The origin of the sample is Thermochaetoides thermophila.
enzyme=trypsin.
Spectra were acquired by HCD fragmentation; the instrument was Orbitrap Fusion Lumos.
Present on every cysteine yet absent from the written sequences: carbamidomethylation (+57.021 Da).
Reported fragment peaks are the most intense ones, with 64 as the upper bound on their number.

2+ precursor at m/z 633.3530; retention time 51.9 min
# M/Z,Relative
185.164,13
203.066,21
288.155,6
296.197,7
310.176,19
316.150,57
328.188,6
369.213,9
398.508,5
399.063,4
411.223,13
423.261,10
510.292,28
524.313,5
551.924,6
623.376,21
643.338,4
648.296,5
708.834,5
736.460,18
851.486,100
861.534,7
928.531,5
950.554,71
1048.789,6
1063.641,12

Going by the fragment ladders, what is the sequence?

The precursor at m/z 633.3530, charge 2+, has a neutral mass of 1264.691 Da.

Beginning at water plus a proton (19.018), read the y ions from the C-terminus:
y2 310.176: +291.158 = a mass that would fit K + Y
y3 423.261: +113.085 = L/I
y4 510.292: +87.031 = S
y5 623.376: +113.084 = L/I
y6 736.460: +113.084 = L/I
y7 851.486: +115.026 = D
y8 950.554: +99.068 = V
y9 1063.641: +113.087 = L/I
MH+ - last y ion: 202.06 = a mass that would fit A + M, or D + S

Start at 1.007 (a proton) and follow the b series from the N-terminus:
b2 203.066: +202.059 = a mass that would fit A + M, or D + S
b3 316.150: +113.084 = L/I

The steps fix [gap 202.059]LVDLLSL[gap 291.158], where a mass stands for residues that they leave open. Read L as L or I.

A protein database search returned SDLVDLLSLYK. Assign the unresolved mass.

SD weighs 202.059, for the gap of 202.059.
YK weighs 291.158, for the gap of 291.158.
Total: 1264.691 Da calculated, 1264.691 Da from the precursor.

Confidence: 0.99
Fragment annotation:
- 203.066: b2
- 288.155: a3
- 310.176: y2
- 316.150: b3
- 328.188: internal-DLV
- 423.261: y3
- 510.292: y4
- 623.376: y5
- 736.460: y6
- 851.486: y7
- 950.554: y8
- 1063.641: y9